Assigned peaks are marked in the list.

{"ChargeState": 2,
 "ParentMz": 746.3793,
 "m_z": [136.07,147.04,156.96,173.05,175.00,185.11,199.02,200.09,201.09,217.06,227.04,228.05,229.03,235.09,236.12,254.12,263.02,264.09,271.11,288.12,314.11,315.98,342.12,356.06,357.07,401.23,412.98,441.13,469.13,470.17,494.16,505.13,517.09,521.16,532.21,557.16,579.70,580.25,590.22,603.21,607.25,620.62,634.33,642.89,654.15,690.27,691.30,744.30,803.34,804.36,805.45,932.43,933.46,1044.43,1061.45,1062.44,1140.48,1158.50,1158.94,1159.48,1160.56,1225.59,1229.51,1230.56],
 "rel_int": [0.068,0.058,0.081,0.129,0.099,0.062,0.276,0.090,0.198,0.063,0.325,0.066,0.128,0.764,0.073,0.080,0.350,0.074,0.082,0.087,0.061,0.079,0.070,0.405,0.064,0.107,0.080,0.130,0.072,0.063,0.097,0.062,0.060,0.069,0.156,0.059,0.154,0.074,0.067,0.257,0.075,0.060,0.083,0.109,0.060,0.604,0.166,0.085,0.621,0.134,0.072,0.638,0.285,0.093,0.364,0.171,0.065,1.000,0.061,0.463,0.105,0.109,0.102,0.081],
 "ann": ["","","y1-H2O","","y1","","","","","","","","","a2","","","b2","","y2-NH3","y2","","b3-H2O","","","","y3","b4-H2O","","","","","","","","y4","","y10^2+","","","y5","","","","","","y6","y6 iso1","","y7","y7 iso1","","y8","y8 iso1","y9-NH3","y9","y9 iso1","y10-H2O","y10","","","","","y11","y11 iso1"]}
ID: DFAPEELSAMILR
Est. probability: 99%
Other contenders: none close
Chemical formula: C66H106N16O21S
Theoretical neutral mass: 1490.7439 Da
Precursor error: +0.1 ppm
Intensity explained: 61%
Cleavages seen: 11 of 12
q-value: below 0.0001
From protein: Chaperone protein DnaK (dnaK, Q10XJ2)
Residues: 109-121

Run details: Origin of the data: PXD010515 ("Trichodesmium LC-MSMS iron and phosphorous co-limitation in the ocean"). The sample was sourced from Trichodesmium erythraeum IMS101. Sample details: strain: IMS101. Enzymatic digestion was performed using trypsin. The peptides were measured on Orbitrap Fusion. Fragment masses are of low resolution, good to about 0.5 m/z.